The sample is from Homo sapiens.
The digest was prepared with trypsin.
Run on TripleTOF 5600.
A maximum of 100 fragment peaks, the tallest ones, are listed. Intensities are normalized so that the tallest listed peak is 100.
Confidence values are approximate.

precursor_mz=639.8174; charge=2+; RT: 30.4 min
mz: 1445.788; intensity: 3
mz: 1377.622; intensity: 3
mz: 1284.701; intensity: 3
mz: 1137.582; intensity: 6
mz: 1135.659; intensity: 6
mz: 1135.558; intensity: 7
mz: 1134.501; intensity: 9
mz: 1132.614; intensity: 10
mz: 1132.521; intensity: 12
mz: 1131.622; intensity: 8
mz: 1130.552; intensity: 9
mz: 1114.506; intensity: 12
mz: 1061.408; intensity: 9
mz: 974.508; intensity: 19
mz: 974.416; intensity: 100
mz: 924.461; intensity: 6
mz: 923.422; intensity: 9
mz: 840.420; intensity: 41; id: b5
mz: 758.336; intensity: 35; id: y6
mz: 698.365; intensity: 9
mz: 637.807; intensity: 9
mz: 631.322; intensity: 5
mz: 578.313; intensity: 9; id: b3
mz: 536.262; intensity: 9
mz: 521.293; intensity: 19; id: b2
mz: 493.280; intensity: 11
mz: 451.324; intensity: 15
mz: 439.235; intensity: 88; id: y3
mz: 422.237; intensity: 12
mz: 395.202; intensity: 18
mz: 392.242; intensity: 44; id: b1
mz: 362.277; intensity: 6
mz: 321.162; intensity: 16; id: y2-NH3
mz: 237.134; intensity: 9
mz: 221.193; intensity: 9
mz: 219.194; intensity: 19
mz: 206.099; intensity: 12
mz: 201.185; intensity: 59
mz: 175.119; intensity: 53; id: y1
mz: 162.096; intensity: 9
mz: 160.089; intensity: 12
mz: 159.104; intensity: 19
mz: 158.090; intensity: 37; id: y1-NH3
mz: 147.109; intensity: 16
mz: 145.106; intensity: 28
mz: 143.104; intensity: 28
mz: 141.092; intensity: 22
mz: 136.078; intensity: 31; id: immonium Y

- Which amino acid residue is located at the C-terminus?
  R, that is, arginine.

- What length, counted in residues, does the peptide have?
  It has 8 residues.

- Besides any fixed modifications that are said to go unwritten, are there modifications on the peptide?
  Yes, namely an iTRAQ 8-plex tag on the N-terminus.

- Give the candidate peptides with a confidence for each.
  (itraq8)-SEGFDTYR
Conf.: highly likely, 90%

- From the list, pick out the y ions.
  y1, y3 and y6.

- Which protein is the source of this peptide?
  Proliferating cell nuclear antigen (PCNA, P12004), residues 54 to 61.

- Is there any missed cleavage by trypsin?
  None were missed.